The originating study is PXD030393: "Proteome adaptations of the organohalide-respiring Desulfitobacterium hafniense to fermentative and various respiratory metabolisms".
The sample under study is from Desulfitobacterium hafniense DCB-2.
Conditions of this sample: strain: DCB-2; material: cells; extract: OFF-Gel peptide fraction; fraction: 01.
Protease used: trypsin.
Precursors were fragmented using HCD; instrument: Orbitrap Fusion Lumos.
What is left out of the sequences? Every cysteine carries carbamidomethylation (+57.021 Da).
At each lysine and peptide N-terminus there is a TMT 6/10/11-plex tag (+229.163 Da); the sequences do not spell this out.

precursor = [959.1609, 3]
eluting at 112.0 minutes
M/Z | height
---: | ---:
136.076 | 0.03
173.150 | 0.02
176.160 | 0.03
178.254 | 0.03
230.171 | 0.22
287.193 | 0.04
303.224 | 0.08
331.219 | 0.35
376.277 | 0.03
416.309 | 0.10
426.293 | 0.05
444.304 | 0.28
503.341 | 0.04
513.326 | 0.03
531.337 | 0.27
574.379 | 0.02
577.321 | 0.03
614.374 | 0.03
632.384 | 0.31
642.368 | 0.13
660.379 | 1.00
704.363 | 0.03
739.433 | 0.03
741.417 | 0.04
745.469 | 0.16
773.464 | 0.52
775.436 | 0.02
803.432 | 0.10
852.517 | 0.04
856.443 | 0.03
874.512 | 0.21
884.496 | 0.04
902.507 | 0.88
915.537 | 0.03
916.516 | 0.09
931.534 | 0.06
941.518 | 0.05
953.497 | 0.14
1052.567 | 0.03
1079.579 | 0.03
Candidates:
1) NVM[+15.9949]GGVLYTEATNEVVPDFW[+31.9898]K 40%
Annotation: 136.076 (Imm-Y), 230.171 (whole tag), 376.277 (y(1)+), 577.321 (y(2)-NH3+), 704.363 (b(5)+), 739.433 (b(6)-CH4SO+), 741.417 (y(3)+), 775.436 (a(6)+), 803.432 (b(6)+), 852.517 (b(7)-CH4SO+), 856.443 (y(4)+), 916.516 (b(7)+), 953.497 (y(5)+), 1052.567 (y(6)+), 1079.579 (b(8)+)